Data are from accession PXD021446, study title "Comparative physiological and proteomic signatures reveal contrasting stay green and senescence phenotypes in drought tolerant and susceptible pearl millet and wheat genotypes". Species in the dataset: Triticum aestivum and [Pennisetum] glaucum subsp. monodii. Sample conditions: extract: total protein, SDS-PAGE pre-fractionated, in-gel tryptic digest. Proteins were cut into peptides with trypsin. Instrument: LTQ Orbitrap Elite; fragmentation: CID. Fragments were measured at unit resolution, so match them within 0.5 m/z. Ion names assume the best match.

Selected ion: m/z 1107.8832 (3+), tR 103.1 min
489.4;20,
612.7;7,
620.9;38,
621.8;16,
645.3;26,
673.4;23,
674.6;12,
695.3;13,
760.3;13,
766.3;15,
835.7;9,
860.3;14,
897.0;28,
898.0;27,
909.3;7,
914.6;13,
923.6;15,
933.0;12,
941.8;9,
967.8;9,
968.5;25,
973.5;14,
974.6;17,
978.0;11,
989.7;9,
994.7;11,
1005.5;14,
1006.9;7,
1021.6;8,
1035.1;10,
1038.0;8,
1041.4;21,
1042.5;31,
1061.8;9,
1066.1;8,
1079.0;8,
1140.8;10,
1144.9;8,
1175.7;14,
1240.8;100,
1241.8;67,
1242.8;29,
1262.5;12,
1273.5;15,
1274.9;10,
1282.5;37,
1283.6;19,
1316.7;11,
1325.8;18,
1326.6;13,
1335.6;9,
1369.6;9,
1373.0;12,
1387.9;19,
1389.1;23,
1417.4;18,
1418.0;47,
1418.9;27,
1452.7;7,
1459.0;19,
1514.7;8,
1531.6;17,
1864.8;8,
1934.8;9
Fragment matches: 489.4 = y4, 645.3 = y6 +GV, 973.5 = y9 +NTL, 1240.8 = y12 +PGL, 620.9 = y12²⁺, 1387.9 = y13 +F, 1459.0 = y14 +A, 994.7 = y20²⁺, 673.4 = b8, 760.3 = b9 +S, 897.0 = b20²⁺, 1934.8 = b22 +AA, 1417.4 = b31²⁺, 923.6 = b21-H2O²⁺, 674.6 = b8 M+1, 1241.8 = y12 M+1
Peptide: SGAADAAESPFGSSVTSGNVAAFPGLNTLGVSINR
How sure: highly likely
Mods: none
Elemental formula: C142H225N41O51
Monoisotopic mass: 3320.6273 Da
Share of listed intensity explained: 38%
Bonds covered: 10 of 34
Precursor neutral mass: 3320.628 Da